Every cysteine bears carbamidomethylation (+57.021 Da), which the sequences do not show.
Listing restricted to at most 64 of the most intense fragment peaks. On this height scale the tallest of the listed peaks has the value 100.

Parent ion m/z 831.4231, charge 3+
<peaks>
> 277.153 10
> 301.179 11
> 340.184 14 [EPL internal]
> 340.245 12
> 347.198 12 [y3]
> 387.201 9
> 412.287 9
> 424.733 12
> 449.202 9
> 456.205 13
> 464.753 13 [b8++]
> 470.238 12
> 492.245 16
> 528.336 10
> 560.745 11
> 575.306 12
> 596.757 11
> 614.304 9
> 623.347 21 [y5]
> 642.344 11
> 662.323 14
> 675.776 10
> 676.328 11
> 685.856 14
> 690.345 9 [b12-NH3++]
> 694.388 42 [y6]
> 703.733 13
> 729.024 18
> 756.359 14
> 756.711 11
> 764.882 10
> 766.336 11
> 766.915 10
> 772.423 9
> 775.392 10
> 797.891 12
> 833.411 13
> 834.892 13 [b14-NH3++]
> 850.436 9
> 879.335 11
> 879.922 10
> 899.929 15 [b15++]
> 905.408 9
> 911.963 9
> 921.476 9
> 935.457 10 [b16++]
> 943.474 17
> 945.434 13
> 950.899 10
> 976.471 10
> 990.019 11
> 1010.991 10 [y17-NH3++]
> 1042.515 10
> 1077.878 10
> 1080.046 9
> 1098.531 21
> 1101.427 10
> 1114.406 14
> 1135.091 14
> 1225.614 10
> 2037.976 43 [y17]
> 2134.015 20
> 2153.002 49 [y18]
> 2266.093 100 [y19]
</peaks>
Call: LILDSEEKEPLEECLAYLTAR
Match confidence: 90%
Alternative assignments: -
Modified residues: only the fixed ones | Monoisotopic mass: 2491.2516 Da | Precursor error: -1.7 ppm | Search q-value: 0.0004 | Order not fixed by the main ion series: S5-K8, E9-L15, Y17-L18, T19-R21

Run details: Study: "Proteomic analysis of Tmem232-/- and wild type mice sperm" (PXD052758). The analysed material came from Mus musculus. Experimental condition: material: sperm from caudal epididymis; time: 8 weeks old; multiplexed genotypes: Tmem232 knockout and wild type. Cleaved with trypsin. Instrument = timsTOF Pro. These are deconvoluted peaks, so an ion of higher charge, the precursor included, can appear at its 1+ m/z.